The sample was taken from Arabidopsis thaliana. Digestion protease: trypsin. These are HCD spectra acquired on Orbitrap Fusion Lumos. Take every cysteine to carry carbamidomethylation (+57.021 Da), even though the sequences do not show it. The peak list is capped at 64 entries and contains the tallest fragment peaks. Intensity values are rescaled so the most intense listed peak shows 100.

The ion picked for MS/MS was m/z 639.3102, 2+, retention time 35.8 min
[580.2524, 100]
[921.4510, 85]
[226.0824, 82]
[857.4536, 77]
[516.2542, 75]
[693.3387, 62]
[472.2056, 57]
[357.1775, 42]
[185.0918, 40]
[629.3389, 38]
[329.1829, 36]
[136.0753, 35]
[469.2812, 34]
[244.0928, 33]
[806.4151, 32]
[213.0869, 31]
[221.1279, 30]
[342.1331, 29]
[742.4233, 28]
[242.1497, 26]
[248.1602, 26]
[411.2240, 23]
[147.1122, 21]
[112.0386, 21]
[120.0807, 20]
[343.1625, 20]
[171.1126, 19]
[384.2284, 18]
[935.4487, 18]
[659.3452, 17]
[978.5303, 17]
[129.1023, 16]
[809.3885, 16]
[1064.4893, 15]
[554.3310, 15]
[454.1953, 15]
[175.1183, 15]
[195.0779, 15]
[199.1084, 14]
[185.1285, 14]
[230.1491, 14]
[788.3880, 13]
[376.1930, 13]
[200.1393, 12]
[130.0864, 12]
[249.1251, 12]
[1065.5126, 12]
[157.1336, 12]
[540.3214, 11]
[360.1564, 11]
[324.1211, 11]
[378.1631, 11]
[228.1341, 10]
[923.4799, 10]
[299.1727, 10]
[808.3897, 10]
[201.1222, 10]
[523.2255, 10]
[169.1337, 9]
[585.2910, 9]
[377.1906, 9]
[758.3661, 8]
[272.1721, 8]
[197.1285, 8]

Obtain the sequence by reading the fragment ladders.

Precursor neutral mass is 1276.606 Da (m/z 639.3102, charge state 2+).

y-ion series, C-terminus onward, starting at 19.018 (water plus a proton):
y1 175.1183: +156.1005 = R
y3 376.1930: +201.0747 = a gap that could be N + S
y4 523.2255: +147.0325 = M(+15.99)
y5 580.2524: +57.0269 = G
y6 693.3387: +113.0863 = L/I
y7 806.4151: +113.0764 = L/I
y8 921.4510: +115.0359 = D
Remainder from the last y ion to MH+: 356.16 = a gap, not read here

b series (read from the N-terminus; start 1.007, a proton):
b2 244.0928: +243.0855 = a gap that could be D + Q, or E + N, or G + W
b3 357.1775: +113.0847 = L/I
b4 472.2056: +115.0281 = D
b5 585.2910: +113.0854 = L/I

These steps get as far as [gap 243.0855]LDLLGM[+15.9949][gap 201.0747]R, leaving the gaps open. L = Leu or Ile.

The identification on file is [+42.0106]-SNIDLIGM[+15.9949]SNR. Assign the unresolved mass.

243.0855 Da is [+42.0106]-SN, whose residues add up to 243.086.
201.0747 Da is SN, whose residues add up to 201.075.
Its calculated mass is 1276.608 Da, and the precursor gives 1276.606.

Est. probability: 0.99
Marked peaks:
- y1, 175.1183
- b2-H2O, 226.0824
- b2, 244.0928
- a3, 329.1829
- internal-NID, 343.1625
- b3, 357.1775
- y3, 376.1930
- b4-H2O, 454.1953
- b4, 472.2056
- y5-CH4SO, 516.2542
- y4, 523.2255
- y5, 580.2524
- b5, 585.2910
- y6-CH4SO, 629.3389
- y6, 693.3387
- y7-CH4SO, 742.4233
- y7, 806.4151
- y8-CH4SO, 857.4536
- y8, 921.4510